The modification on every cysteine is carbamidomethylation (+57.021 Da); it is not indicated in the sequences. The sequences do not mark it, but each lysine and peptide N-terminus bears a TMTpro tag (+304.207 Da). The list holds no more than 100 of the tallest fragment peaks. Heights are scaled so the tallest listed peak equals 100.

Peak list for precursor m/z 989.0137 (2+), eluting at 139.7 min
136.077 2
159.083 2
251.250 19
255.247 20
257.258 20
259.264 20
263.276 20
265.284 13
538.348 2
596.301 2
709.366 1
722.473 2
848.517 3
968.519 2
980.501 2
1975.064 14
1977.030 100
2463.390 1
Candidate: MCLWNMDAISK
How sure: probable
Mods: only the fixed ones
Elemental formula: C74[13C]14H143N17[15N]4O23S3
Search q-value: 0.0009
Fragment matches:
| m/z | ion |
|---|---|
| 538.348 | y2 |
| 709.366 | b3 |
| 722.473 | y4 |
| 980.501 | precursor-NH3++ |
| 1977.030 | precursor |

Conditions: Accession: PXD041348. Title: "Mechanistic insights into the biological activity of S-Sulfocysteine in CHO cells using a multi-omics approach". Sample source (organism): Cricetulus griseus. Recorded for this sample: run type: fraction series; strain: CHO-K1 GS; material: cells; extract: tryptic peptides, high pH reversed-phase fraction; fraction: fraction 4. Proteins were digested with trypsin. The instrument used was timsTOF Pro.